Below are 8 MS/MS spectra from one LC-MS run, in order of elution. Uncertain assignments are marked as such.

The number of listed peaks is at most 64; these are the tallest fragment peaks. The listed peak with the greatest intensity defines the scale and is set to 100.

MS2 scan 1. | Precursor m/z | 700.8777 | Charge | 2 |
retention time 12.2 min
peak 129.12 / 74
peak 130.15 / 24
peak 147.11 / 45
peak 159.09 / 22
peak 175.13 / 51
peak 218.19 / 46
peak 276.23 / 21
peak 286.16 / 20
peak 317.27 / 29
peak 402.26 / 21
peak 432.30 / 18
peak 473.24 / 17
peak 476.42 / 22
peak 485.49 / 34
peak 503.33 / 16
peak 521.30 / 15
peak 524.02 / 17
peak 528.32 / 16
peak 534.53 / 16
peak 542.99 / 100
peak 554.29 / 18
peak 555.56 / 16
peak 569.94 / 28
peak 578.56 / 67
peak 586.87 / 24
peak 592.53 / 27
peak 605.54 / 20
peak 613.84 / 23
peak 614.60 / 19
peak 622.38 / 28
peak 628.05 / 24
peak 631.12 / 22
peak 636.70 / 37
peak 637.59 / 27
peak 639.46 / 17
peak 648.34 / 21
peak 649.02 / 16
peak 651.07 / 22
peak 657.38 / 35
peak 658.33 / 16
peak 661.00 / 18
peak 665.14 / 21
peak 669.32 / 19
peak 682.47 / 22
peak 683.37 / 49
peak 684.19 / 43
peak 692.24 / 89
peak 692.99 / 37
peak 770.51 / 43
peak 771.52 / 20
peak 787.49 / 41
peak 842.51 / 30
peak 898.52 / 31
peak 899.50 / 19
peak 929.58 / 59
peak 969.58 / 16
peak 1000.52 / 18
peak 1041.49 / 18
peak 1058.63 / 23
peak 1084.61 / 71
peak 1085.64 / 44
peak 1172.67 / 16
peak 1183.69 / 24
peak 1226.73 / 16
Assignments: y1-H2O = 129.12 | y1 = 147.11 | y2 = 218.19 | y3 = 317.27 | y4 = 432.30 | b8 2+ = 485.49 | y5 = 503.33 | b4 = 528.32 | b9 2+ = 542.99 | b10 2+ = 592.53 | b11 2+ = 628.05 | b5 = 657.38 | b5 isotope = 658.33 | prec-H2O 2+ = 692.24 | b6 = 770.51 | b6 isotope = 771.52 | b7 = 898.52 | b7 isotope = 899.50 | b8 = 969.58 | b9 = 1084.61 | b9 isotope = 1085.64 | b10 = 1183.69 | a11 = 1226.73
Top candidate: ARNE[+57.0215]ELKADVAK, 0.45; else something else, 0.55

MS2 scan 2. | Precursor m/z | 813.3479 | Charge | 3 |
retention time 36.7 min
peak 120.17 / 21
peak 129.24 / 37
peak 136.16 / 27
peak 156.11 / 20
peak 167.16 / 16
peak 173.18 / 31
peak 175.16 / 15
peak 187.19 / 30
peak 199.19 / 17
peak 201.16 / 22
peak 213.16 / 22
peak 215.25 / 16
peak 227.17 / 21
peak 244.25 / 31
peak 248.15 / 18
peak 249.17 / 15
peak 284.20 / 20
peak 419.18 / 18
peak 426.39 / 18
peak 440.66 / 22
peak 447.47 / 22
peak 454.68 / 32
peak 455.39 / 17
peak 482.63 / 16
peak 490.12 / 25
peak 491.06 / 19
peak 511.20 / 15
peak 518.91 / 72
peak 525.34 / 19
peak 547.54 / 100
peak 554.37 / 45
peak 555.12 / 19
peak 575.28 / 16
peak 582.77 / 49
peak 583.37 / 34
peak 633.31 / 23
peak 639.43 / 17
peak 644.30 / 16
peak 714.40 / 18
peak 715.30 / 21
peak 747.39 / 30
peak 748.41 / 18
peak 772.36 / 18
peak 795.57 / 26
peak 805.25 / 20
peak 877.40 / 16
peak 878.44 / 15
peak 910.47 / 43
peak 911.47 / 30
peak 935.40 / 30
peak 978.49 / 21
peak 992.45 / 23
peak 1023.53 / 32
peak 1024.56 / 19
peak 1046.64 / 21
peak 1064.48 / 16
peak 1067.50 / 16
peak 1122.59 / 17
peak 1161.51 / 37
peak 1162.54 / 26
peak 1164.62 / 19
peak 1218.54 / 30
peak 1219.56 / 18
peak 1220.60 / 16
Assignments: imm(F) = 120.17 | imm(Y) = 136.16 | y1 = 156.11 | a2 = 173.18 | b2 = 201.16 | b7 2+ = 454.68 | y4-H2O = 511.20 | b9 2+ = 547.54 | b10 2+ = 582.77 | b11 2+ = 639.43 | y5 = 644.30 | b6 = 714.40 | y6 = 715.30 | y8 = 935.40 | y9 = 1064.48 | y10 = 1161.51 | y10 isotope = 1162.54 | b10 = 1164.62
Top candidate: SLFHNDH[+57.0215]ANALPEGYADEDEH, 0.60; else SLFH[+57.0215]NDHANALPEGYADEDEH, 0.15; else something else, 0.25
The site of the modification is ambiguous.

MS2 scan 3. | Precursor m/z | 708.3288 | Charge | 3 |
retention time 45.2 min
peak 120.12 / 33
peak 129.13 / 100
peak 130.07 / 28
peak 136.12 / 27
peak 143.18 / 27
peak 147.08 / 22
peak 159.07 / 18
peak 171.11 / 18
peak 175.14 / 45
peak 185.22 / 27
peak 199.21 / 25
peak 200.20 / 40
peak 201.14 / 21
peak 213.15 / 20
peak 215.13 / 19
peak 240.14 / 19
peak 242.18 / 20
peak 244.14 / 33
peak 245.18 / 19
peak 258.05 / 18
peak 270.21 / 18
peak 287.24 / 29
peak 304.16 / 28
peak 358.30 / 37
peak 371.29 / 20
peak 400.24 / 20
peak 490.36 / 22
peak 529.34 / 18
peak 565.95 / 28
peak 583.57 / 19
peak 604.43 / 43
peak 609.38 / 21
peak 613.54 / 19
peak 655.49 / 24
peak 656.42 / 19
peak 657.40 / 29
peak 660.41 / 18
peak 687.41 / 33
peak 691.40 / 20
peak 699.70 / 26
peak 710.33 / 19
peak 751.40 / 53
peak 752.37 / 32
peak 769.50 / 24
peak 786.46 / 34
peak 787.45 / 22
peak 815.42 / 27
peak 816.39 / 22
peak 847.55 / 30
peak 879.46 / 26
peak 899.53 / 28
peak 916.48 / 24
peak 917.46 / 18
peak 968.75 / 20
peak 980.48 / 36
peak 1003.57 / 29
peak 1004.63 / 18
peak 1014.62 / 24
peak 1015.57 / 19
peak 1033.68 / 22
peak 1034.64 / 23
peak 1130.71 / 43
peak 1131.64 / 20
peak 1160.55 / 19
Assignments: y1 = 175.14 | b2-NH3 = 270.21 | b2 = 287.24 | y2 = 304.16 | b3 = 400.24 | y3 = 490.36 | b4 = 529.34 | y4 = 604.43 | b5 = 657.40 | y5 = 751.40 | y5 isotope = 752.37 | b6 = 786.46 | b6 isotope = 787.45 | y6 = 879.46 | b7 = 899.53 | y7 = 980.48 | b8 = 1014.62 | b8 isotope = 1015.57
Top candidate: [+57.0215]-TKLEQELDETQM[+15.9949]NWER, 0.70; else something else, 0.30

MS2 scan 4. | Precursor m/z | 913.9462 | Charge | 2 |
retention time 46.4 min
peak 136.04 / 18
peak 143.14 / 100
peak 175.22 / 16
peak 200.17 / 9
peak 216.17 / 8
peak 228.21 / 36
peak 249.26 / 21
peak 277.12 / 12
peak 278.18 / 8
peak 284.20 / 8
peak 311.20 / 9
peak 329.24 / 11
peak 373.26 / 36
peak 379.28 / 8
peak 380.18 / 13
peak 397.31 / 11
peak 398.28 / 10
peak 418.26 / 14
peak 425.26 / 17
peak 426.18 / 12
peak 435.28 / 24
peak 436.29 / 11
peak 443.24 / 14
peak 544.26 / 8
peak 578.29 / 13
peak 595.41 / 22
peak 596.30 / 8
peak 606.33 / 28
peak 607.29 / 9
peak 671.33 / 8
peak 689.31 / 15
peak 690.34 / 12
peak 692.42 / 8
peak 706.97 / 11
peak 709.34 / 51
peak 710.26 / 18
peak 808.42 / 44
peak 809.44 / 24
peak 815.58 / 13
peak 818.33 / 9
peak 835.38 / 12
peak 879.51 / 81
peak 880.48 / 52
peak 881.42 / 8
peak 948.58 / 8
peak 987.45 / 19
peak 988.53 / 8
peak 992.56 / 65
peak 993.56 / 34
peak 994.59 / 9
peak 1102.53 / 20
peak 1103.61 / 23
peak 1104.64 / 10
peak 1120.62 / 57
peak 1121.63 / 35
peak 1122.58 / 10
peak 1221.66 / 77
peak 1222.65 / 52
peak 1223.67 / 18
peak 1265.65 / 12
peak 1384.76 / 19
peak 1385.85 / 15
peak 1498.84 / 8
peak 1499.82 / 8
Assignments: imm(Y) = 136.04 | a1 = 143.14 | y1 = 175.22 | a2 = 200.17 | b2 = 228.21 | b3-H2O = 311.20 | b3 = 329.24 | y3-NH3 = 418.26 | b4-H2O = 425.26 | y3 = 435.28 | b4 = 443.24 | y4-NH3 or a5 = 578.29 | y4 = 595.41 | y4 isotope = 596.30 | b5 = 606.33 | b5 isotope = 607.29 | b6-H2O = 689.31 | y5-NH3 = 692.42 | y5 = 709.34 | y5 isotope = 710.26 | y6 = 808.42 | y6 isotope = 809.44 | b7-NH3 = 818.33 | b7 = 835.38 | y7 = 879.51 | y7 isotope = 880.48 | b8 = 948.58 | y8 = 992.56 | y8 isotope = 993.56 | y9-NH3 = 1103.61 | y9-NH3 isotope = 1104.64 | y9 = 1120.62 | y9 isotope = 1121.63 | y10 = 1221.66 | y10 isotope = 1222.65 | y11 = 1384.76 | y11 isotope = 1385.85 | y12 = 1498.84 | y12 isotope = 1499.82
Top candidate: [+57.0215]-LGTNYTQLAVNC[+57.0215]PYR, 0.50; else something else, 0.50

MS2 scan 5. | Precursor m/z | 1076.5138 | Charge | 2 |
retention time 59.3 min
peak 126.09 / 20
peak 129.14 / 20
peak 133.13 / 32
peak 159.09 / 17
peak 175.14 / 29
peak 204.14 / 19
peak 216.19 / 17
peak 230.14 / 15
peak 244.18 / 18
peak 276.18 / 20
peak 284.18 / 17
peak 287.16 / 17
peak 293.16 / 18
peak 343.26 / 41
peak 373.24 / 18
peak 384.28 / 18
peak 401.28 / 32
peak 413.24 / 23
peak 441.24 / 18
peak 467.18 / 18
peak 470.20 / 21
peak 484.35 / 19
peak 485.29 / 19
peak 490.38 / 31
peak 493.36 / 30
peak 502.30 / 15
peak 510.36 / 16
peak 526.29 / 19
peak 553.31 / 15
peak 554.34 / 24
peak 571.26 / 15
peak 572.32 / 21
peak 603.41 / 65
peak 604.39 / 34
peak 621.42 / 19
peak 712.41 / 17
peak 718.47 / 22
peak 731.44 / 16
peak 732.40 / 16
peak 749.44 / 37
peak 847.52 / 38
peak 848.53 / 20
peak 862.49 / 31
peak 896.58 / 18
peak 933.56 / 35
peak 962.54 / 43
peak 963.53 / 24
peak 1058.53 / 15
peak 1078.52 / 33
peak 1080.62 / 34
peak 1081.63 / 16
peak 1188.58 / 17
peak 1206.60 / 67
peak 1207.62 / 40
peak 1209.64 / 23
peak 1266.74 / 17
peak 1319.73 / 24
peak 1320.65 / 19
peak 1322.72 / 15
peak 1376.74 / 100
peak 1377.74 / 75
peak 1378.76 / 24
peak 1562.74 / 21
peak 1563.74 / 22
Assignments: y1-H2O = 129.14 | y2 = 204.14 | b3-H2O = 343.26 | b4-NH3 = 441.24 | y5 = 493.36 | y6 = 621.42 | y7-H2O = 731.44 | y7-NH3 = 732.40 | y7 = 749.44 | y8 = 862.49 | y16 2+ = 896.58 | y9 = 933.56 | y10 = 1080.62 | y10 isotope = 1081.63 | y11 = 1209.64 | y12 = 1322.72
Top candidate: VTC[+57.0215]PDAE[+57.0215]LEFAIQQSTTGK, 0.35; else VTC[+57.0215]PD[+57.0215]AELEFAIQQSTTGK, 0.35; else something else, 0.30
The site of the modification is ambiguous.

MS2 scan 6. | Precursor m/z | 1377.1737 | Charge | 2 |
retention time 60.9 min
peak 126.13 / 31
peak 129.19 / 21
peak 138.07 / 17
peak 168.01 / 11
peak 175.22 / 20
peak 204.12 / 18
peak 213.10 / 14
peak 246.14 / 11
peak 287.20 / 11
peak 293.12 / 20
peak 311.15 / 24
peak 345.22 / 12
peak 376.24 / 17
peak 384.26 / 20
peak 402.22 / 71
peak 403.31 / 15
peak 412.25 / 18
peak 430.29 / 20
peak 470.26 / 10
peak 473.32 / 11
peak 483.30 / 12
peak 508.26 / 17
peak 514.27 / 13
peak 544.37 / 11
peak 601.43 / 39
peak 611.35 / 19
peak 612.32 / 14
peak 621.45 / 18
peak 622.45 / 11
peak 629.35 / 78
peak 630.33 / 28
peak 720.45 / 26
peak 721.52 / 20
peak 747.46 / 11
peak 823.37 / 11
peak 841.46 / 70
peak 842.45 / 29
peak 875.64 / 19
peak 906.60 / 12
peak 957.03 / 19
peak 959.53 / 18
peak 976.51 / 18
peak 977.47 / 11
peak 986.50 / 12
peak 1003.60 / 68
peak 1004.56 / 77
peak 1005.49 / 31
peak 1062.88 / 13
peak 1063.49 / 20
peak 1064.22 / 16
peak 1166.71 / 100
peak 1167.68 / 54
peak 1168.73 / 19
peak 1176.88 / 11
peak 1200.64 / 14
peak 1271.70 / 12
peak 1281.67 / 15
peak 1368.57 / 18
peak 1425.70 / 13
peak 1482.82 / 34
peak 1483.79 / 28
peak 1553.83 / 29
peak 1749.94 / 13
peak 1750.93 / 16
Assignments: y1 = 175.22 | y2 = 246.14 | b3 = 287.20 | y3 = 345.22 | b4-H2O = 384.26 | b4 = 402.22 | b4 isotope = 403.31 | y4 = 508.26 | a7 = 601.43 | b7-H2O = 611.35 | y5 = 621.45 | b7 = 629.35 | b7 isotope = 630.33 | y6 = 720.45 | b9-H2O = 823.37 | b9 = 841.46 | b9 isotope = 842.45 | y17 2+ = 875.64 | y8 = 906.60 | y18 2+ = 957.03 | a10 = 976.51 | b10-H2O = 986.50 | y9 = 1003.60 | b10 = 1004.56 | b10 isotope = 1005.49 | y10 = 1166.71 | y10 isotope = 1167.68 | y23 2+ = 1176.88 | b12 = 1200.64 | b13 = 1271.70 | y11 = 1281.67 | y13 = 1425.70 | y14 = 1482.82 | y14 isotope = 1483.79 | y15 = 1553.83 | y17 = 1749.94 | b18 = 1750.93
Top candidate: KASN[+0.9840]GGLPDYPVAGGSDYPGEVLYVAR, 0.95

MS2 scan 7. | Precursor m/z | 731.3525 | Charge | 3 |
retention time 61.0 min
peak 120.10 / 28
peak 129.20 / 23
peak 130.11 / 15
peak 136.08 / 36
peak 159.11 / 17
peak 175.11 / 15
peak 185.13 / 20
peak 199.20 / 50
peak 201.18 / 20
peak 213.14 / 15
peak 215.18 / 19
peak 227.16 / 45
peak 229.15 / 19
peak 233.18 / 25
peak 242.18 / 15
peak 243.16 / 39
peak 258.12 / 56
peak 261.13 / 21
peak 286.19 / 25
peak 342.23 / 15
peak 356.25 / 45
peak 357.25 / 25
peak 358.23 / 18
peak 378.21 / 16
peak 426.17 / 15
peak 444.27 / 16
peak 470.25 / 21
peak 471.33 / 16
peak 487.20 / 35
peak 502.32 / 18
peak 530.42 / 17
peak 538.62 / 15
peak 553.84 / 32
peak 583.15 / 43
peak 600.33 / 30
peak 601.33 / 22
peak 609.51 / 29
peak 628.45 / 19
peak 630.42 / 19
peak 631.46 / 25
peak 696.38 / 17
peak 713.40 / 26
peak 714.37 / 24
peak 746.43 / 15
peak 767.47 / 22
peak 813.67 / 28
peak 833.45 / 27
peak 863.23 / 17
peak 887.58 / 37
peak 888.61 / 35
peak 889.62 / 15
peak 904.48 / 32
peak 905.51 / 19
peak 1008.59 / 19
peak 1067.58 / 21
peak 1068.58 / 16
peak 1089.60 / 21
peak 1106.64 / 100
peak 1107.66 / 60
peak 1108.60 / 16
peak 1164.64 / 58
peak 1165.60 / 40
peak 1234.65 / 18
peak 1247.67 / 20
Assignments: imm(Y) = 136.08 | y1 = 175.11 | a2 = 201.18 | b2 = 229.15 | b4-NH3 = 470.25 | b4 = 487.20 | y4 = 530.42 | y10 2+ = 583.15 | b5 = 600.33 | y5 = 631.46 | b6-NH3 = 696.38 | b6 = 713.40 | y6 = 746.43 | y7 = 833.45 | y8 = 904.48 | y8 isotope = 905.51 | y9 = 1067.58 | y9 isotope = 1068.58 | y10 = 1164.64 | y10 isotope = 1165.60
Top candidate: [+57.0215]-NGEELLESVPYASDTIQNR, 0.65; else something else, 0.35

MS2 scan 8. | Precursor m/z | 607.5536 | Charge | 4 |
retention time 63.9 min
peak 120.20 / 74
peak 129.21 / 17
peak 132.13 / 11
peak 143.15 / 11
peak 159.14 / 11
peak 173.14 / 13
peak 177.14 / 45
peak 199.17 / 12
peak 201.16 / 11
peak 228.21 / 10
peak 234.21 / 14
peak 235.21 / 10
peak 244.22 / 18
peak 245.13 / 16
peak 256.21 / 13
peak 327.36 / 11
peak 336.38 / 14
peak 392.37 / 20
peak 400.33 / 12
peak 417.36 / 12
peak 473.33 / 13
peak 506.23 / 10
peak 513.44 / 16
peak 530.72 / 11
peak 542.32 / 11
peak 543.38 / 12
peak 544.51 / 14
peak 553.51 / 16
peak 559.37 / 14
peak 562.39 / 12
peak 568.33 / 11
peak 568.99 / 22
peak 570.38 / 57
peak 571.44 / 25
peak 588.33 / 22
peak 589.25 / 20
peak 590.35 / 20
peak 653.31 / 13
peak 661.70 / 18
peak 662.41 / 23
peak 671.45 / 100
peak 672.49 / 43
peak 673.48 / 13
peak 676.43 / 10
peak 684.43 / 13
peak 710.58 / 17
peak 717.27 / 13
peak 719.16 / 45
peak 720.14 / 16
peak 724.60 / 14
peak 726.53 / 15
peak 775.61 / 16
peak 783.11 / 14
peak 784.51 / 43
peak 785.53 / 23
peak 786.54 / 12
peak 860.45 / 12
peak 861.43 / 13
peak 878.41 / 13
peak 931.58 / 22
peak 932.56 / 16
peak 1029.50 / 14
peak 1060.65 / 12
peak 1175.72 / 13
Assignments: nothing assigned
Top candidate: unidentified

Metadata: The sample was sourced from Exaiptasia diaphana. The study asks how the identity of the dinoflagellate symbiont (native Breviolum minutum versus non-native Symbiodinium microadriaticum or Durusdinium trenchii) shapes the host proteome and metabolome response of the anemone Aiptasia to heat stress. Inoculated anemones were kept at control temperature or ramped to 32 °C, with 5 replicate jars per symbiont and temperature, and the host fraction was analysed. Sample details: material: host tissue fraction (symbionts removed). Digest: trypsin. Measured on Orbitrap Fusion Lumos (HCD). MS2 resolution: low (0.5 m/z tolerance).